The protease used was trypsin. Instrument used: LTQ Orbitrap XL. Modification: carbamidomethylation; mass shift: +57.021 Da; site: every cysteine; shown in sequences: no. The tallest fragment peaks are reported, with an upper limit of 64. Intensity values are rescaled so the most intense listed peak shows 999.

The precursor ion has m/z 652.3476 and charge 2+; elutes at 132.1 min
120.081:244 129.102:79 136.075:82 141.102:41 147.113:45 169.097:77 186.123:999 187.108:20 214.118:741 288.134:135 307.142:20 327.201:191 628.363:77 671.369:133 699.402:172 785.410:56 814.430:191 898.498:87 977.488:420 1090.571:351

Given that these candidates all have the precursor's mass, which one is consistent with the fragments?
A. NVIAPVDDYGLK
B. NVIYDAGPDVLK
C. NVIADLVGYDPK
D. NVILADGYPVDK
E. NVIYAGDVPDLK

(B)

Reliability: 99%
Fragment ions: 147.113 (y1 +K); 628.363 (y6); 699.402 (y7 +A); 814.430 (y8 +D); 977.488 (y9 +Y); 1090.571 (y10 +I); 214.118 (b2 +NV); 327.201 (b3 +I); 129.102 (y1-H2O); 186.123 (a2); 136.075 (imm(Y))